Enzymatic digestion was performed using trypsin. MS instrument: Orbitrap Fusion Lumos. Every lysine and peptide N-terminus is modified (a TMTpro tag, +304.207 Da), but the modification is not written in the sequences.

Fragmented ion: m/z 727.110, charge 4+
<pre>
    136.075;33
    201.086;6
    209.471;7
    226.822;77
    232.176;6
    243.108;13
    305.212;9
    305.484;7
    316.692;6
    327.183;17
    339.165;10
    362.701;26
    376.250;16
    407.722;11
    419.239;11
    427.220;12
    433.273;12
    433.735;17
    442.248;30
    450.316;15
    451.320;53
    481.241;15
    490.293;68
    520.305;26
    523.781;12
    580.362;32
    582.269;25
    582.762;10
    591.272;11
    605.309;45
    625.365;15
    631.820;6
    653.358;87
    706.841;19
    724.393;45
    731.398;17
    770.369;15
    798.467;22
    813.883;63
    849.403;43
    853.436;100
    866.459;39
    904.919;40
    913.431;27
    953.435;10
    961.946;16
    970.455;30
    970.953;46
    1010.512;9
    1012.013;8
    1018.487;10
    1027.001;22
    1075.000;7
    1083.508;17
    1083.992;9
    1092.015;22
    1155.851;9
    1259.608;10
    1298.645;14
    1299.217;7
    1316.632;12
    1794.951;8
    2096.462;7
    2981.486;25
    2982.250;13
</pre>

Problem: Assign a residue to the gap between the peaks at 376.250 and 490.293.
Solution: The residue matching the gap of 114.043 is asparagine (N), residue mass 114.043.

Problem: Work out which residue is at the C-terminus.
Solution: Arginine, i.e. R.

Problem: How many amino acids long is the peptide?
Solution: Length: 22 residues.

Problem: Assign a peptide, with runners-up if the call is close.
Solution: ANYAELNQASQSDYYPPNRPFR
ID confidence: high, 99%

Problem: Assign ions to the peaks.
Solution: {"419.239": "y3", "442.248": "y7++", "523.781": "y8++", "605.309": "y9++", "770.369": "y12++", "813.883": "y13++", "849.403": "y14++", "913.431": "y15++", "970.455": "y16++", "1027.001": "y17++", "376.250": "b1", "490.293": "b2", "653.358": "b3", "724.393": "b4", "853.436": "b5", "866.459": "y7-NH3", "433.735": "y7-NH3++", "904.919": "y15-NH3++", "961.946": "y16-NH3++", "1018.487": "y17-NH3++", "625.365": "a3", "201.086": "int AE", "243.108": "int NQ", "136.075": "Imm-Y", "305.212": "cleaved tag", "970.953": "y16++ isotope"}

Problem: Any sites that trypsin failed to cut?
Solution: There are none.

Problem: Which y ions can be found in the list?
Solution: y3, y7, y8, y9, y12, y13, y14, y15, y16 and y17.

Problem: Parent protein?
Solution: General secretory pathway protein K (Bd1587, Q6MMN9), residues 190 to 211.

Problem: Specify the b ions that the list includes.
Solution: b1, b2, b3, b4 and b5.